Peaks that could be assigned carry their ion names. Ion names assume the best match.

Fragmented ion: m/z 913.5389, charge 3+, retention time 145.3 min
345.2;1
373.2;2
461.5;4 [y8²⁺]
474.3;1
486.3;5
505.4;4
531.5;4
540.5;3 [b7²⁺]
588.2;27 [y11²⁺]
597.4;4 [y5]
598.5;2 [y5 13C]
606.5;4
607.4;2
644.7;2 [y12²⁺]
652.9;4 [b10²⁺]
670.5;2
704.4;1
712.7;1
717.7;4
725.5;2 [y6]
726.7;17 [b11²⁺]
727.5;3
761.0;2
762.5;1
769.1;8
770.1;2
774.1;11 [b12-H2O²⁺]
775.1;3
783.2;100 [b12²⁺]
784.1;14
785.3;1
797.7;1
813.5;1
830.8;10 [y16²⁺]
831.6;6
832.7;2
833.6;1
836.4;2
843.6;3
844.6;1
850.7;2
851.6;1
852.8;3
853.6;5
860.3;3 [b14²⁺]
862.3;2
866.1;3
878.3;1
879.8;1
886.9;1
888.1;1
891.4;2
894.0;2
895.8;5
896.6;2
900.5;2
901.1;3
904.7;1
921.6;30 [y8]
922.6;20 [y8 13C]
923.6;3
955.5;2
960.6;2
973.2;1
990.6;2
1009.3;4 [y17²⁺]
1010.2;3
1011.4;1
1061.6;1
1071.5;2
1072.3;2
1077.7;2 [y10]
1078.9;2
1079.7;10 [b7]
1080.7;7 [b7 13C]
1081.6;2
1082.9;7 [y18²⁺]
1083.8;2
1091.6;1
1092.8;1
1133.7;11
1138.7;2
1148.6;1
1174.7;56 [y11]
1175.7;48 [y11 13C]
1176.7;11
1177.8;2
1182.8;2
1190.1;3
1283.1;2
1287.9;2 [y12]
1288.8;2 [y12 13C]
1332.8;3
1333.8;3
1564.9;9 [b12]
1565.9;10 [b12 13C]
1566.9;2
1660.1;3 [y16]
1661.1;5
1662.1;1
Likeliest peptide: SC[Carbamidomethyl]LITFK[TMT6plex]PGAFIPGVPVQPVLLR 99%
Mods: carbamidomethylation on C2 and a TMT 6/10/11-plex tag on K7 | Formula: C127[13C]4H213N30[15N]O30S | Theoretical neutral mass: 2737.5920 Da | Precursor error: +1.1 ppm | Explained intensity: 67% | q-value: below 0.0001 | Protein match: Lysophosphatidylcholine acyltransferase 2 (LPCAT2, Q7L5N7) | Precursor neutral mass: 2737.595 Da

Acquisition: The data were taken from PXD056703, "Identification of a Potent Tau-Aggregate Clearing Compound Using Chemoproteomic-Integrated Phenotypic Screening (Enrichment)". The sample analysed here came from Homo sapiens. Live SH-SY5Y cells treated with probe (5 µM) ± competitor (25 µM) 30 min; lysis, CuAAC click to biotin-azide, MeOH/CHCl3 precipitation, reduction/alkylation, streptavidin enrichment, on-bead trypsin digestion, TMT labelling, fractionation; Orbitrap Fusion Lumos. Recorded for this sample: strain: SH-SY5Y; material: cell lysate; extract: streptavidin enrichment of probe-labelled proteins. For digestion, trypsin was used. The instrument was Orbitrap Fusion Lumos, and the fragmentation method was CID. Fragment tolerance: 0.5 m/z.